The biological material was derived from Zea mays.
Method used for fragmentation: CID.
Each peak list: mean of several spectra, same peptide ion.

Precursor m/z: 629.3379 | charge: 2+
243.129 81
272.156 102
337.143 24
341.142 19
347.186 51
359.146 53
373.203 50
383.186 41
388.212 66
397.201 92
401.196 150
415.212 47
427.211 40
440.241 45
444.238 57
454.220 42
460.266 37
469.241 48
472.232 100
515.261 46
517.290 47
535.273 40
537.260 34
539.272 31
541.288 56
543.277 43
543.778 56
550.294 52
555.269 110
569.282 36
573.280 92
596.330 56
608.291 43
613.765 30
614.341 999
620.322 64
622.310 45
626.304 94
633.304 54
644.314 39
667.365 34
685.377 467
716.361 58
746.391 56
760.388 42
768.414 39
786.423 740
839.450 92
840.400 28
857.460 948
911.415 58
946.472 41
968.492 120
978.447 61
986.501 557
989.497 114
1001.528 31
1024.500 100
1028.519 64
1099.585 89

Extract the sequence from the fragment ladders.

Precursor: m/z 629.3379; charge: 2+; neutral mass: 1256.661 Da.

y series, C-terminal residue first, counted from water plus a proton (19.018):
y? 347.186: +328.168 = an unassigned stretch
y? 460.266: +113.080 = L/I
y? 517.290: +57.024 = G
y? 614.341: +97.051 = P
y? 685.377: +71.036 = A
y? 786.423: +101.046 = T
y? 857.460: +71.037 = A
y? 986.501: +129.041 = E
y? 1099.585: +113.084 = L/I
Last y ion to whole peptide (MH+): 158.08 = a gap that fits A + S, or G + T (order open)

Start at 1.007 (a proton) and follow the b series from the N-terminus:
b? 272.156: +271.149 = an unassigned stretch
b? 401.196: +129.040 = E
b? 472.232: +71.036 = A
b? 573.280: +101.048 = T
b? 644.314: +71.034 = A

These singly charged ions give only part of the sequence: (158.08 Da)LEATAPGL(328.168 Da). L is written for L/I.

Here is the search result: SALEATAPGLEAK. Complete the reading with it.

SA weighs 158.069, for the gap of 158.08.
EAK weighs 328.175, for the gap of 328.168.
Total: 1256.661 Da calculated, 1256.661 Da from the precursor.

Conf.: 0.99
Peak annotations: 347.19 (y_3 +EAK) | 460.27 (y_4 +L) | 517.29 (y_5 +G) | 614.34 (y_6 +P) | 685.38 (y_7 +A) | 786.42 (y_8 +T) | 857.46 (y_9 +A) | 986.50 (y_10 +E) | 1099.59 (y_11 +L) | 550.29 (y_11++) | 272.16 (b_3 +SAL) | 401.20 (b_4 +E) | 472.23 (b_5 +A) | 573.28 (b_6 +T) | 644.31 (b_7 +A) | 596.33 (y_6-H2O) | 667.37 (y_7-H2O) | 768.41 (y_8-H2O) | 839.45 (y_9-H2O) | 968.49 (y_10-H2O) | 541.29 (y_11-H2O++) | 383.19 (b_4-H2O) | 454.22 (b_5-H2O) | 555.27 (b_6-H2O) | 626.30 (b_7-H2O) | 373.20 (a_4) | 444.24 (a_5) | 620.32 (precursor-H2O++) | 243.13 (LE internal) | 397.20 (PGLE internal) | 415.21 (LEAT internal)